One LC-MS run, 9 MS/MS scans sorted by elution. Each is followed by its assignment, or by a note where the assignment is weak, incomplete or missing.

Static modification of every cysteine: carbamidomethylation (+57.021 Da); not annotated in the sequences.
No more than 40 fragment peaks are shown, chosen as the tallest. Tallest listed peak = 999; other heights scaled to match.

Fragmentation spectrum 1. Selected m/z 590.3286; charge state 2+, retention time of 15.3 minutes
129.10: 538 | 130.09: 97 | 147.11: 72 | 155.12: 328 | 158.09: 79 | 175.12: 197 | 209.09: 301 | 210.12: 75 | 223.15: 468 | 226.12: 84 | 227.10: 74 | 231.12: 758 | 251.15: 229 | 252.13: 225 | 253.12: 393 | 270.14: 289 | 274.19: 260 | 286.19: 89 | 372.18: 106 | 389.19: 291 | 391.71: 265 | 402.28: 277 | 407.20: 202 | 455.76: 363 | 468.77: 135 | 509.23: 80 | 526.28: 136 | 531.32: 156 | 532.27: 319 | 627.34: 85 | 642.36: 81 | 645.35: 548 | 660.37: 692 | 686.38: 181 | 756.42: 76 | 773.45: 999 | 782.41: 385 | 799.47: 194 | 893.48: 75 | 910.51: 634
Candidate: (+26.02)-DKHIEEVRK (confidence 0.80)
Marked peaks:
129.10	y1-H2O+
130.09	y1-NH3+
147.11	y1+
223.15	internal HI-CO
251.15	internal HI
252.13	b2-H2O+
253.12	b2-NH3+
270.14	b2+
286.19	y2-NH3+
372.18	internal IEE
389.19	b3-H2O+
402.28	y3+
407.20	b3+
455.76	y7++
509.23	internal HIEE
531.32	y4+
642.36	y5-H2O+
660.37	y5+
756.42	y6-NH3+
773.45	y6+
893.48	y7-NH3+
910.51	y7+

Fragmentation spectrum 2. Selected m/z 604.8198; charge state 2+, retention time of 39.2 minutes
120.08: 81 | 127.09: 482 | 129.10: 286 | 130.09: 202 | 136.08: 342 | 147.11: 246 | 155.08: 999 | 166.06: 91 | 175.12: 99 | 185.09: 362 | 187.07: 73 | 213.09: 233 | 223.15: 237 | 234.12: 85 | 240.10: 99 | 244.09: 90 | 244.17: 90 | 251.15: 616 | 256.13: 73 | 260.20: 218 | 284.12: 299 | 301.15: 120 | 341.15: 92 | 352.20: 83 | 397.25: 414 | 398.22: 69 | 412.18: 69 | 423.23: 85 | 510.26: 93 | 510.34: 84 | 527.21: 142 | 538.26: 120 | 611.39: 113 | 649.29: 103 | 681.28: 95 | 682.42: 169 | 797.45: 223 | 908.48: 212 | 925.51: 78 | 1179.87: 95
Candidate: (+26.02)-AGEQDATIHLK (confidence 0.90)
Bonds covered: 9 of 10 | Species: Homo sapiens
Marked peaks:
127.09	a2+
129.10	y1-H2O+
130.09	y1-NH3+
147.11	y1+
155.08	b2+
187.07	internal GE
223.15	internal IH-CO
244.09	internal QD
251.15	internal IH
256.13	a3+
260.20	y2+
284.12	b3+
352.20	internal TIH
397.25	y3+
412.18	b4+
423.23	internal ATIH
510.34	y4+
527.21	b5+
611.39	y5+
681.28	b7-H2O+
682.42	y6+
797.45	y7+
908.48	y8-NH3+
925.51	y8+

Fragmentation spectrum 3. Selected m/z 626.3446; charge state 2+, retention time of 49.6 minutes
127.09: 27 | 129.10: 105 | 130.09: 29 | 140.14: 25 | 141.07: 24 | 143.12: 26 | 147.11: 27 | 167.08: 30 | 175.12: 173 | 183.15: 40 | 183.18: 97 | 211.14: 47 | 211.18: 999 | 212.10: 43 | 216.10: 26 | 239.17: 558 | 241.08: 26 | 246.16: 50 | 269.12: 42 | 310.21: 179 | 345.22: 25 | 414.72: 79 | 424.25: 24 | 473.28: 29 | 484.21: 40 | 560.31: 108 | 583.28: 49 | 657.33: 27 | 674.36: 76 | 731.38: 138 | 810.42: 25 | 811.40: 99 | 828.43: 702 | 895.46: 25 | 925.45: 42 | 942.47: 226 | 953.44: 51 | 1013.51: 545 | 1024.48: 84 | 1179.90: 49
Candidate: (+26.02)-VLANPGNSQVAR (confidence 0.85)
Bonds covered: 10 of 11 | Species: Homo sapiens
Marked peaks:
175.12	y1+
211.18	a2+
212.10	internal NP
216.10	internal SQ
239.17	b2+
246.16	y2+
269.12	internal NPG
310.21	b3+
345.22	y3+
414.72	y8++
424.25	b4+
473.28	y4+
484.21	internal PGNSQ
560.31	y5+
583.28	internal PGNSQV
657.33	y6-NH3+
674.36	y6+
731.38	y7+
810.42	y8-H2O+
811.40	y8-NH3+
828.43	y8+
925.45	y9-NH3+
942.47	y9+
1013.51	y10+

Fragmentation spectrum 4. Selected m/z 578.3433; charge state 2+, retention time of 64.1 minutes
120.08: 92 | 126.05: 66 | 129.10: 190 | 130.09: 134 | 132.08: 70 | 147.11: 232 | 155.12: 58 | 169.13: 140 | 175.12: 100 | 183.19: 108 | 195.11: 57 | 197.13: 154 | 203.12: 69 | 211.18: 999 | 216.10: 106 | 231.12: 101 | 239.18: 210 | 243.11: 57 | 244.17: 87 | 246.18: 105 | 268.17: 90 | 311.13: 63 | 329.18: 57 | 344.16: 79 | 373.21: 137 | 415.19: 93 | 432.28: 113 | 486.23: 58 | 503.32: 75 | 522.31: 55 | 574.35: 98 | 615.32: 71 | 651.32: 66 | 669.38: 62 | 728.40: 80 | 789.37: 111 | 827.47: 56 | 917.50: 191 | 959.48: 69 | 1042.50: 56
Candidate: (+26.02)-VLSQQAASVVK (confidence 0.85)
Bonds covered: 6 of 10 | Species: Homo sapiens
Marked peaks:
129.10	y1-H2O+
130.09	y1-NH3+
147.11	y1+
211.18	a2+
216.10	internal SQ
239.18	b2+
246.18	y2+
329.18	internal LSQ
344.16	internal SQQ
415.19	internal SQQA
432.28	y4+
503.32	y5+
574.35	y6+
917.50	y9+

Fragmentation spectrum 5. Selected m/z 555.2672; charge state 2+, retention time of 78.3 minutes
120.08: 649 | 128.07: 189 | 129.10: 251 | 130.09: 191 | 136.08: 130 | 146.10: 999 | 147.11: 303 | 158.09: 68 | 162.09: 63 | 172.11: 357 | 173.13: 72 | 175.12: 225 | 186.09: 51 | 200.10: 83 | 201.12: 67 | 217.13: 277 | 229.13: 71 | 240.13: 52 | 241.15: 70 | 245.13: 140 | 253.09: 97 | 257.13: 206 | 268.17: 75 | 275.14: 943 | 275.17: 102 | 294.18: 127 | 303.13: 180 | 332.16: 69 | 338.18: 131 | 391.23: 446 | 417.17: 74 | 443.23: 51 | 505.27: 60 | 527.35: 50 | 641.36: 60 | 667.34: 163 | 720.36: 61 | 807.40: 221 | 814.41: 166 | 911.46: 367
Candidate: (+26.02)-EFSTNNPFK (confidence 0.85)
Bonds covered: 6 of 8 | Species: Homo sapiens
Marked peaks:
120.08	immonium F
128.07	a1+
129.10	y1-H2O+
130.09	y1-NH3+
147.11	y1+
217.13	internal PF-CO
245.13	internal PF
275.14	a2+
294.18	y2+
303.13	b2+
391.23	y3+
417.17	internal STNN
505.27	y4+
720.36	y6+
807.40	y7+

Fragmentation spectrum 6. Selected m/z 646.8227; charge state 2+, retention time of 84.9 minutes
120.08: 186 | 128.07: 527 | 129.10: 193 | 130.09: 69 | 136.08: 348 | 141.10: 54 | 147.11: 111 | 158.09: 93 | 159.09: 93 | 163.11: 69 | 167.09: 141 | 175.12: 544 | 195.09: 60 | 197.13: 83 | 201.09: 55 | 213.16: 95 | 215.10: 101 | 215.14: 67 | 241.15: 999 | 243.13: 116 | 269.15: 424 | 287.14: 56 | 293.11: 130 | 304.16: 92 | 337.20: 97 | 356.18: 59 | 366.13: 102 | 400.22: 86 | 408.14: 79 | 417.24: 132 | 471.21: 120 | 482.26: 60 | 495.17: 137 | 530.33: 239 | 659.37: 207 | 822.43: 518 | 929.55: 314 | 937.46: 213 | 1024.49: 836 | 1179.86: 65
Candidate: (+26.02)-LESDYEILER (confidence 0.85)
Bonds covered: 8 of 9 | Species: Homo sapiens
Marked peaks:
136.08	immonium Y
158.09	y1-NH3+
175.12	y1+
215.14	internal EI-CO
241.15	a2+
243.13	internal EI
269.15	b2+
287.14	y2-NH3+
293.11	internal YE
304.16	y2+
356.18	b3+
366.13	internal SDY
400.22	y3-NH3+
408.14	internal DYE
417.24	y3+
471.21	b4+
495.17	internal ESDY
530.33	y4+
659.37	y5+
822.43	y6+
937.46	y7+
1024.49	y8+

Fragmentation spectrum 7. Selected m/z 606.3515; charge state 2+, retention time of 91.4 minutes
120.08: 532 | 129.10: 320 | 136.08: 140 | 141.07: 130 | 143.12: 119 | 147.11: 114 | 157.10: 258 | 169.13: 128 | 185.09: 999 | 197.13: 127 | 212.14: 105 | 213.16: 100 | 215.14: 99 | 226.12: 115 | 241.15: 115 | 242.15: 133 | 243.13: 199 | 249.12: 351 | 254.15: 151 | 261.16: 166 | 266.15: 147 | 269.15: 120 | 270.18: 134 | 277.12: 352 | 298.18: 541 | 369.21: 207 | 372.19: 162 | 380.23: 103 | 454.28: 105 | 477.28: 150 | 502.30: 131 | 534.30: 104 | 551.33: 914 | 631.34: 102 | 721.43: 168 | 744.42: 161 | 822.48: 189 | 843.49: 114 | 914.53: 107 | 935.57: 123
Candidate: (+26.02)-TGLAVLELQNK (confidence 0.85)
Bonds covered: 8 of 10 | Species: Homo sapiens
Marked peaks:
129.10	y1-H2O+
147.11	y1+
157.10	a2+
185.09	b2+
242.15	internal GLA
261.16	y2+
270.18	a3+
298.18	b3+
369.21	b4+
372.19	y3-NH3+
502.30	y4+
534.30	y10-NH3++
631.34	y5+
744.42	y6+
843.49	y7+
914.53	y8+

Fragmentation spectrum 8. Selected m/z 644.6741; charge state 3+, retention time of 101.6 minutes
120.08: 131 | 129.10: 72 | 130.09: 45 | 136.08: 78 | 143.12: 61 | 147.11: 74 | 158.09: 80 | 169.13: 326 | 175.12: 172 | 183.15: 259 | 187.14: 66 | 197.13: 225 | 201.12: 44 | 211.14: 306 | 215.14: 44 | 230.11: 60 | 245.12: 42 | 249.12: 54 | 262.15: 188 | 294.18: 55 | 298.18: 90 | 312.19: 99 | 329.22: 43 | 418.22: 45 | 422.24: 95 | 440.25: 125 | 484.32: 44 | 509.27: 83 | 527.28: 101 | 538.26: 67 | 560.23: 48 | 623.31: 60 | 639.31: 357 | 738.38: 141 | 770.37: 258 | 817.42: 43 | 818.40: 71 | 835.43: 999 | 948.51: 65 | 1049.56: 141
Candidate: (+26.02)-LATQSNEITIPVTFESR (confidence 0.90)
Bonds covered: 13 of 16 | Species: Homo sapiens
Marked peaks:
120.08	immonium F
158.09	y1-NH3+
169.13	internal PV-CO
175.12	y1+
183.15	a2+
187.14	internal IT-CO
197.13	internal PV
201.12	internal VT
211.14	b2+
215.14	internal IT
230.11	internal TQ
245.12	y2-NH3+
249.12	internal TF
262.15	y2+
294.18	b3-H2O+
298.18	internal PVT
312.19	b3+
418.22	y7++
422.24	b4-H2O+
440.25	b4+
509.27	b5-H2O+
527.28	b5+
538.26	y4+
623.31	b6-H2O+
639.31	y5+
738.38	y6+
770.37	b7+
817.42	y7-H2O+
818.40	y7-NH3+
835.43	y7+
948.51	y8+
1049.56	y9+

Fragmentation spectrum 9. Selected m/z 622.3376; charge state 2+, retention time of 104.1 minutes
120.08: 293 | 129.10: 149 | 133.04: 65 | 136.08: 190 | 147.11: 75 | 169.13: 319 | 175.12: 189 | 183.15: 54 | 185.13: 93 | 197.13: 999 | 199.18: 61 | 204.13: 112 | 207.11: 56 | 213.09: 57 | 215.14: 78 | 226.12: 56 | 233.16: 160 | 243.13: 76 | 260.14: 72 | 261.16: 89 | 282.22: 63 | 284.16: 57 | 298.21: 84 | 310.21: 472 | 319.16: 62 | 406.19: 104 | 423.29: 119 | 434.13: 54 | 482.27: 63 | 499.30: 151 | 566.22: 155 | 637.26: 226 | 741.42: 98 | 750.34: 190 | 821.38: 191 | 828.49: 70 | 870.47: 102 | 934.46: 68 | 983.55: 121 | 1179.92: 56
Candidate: (+26.02)-LGLLALACSDGK (confidence 0.90)
Bonds covered: 10 of 11 | Species: Homo sapiens
Marked peaks:
129.10	y1-H2O+
133.04	immonium C(cam)
147.11	y1+
169.13	a2+
185.13	internal LA
197.13	b2+
204.13	y2+
282.22	a3+
298.21	internal LLA
310.21	b3+
319.16	y3+
406.19	y4+
423.29	b4+
434.13	internal ACSD
566.22	y5+
637.26	y6+
750.34	y7+
821.38	y8+
934.46	y9+

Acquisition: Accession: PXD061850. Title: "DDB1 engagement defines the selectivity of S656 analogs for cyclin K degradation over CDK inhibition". This sample is of Homo sapiens origin. Sample details: strain: OCI-AML5; material: cells. Proteins were digested with trypsin. Setup: Q Exactive HF, HCD.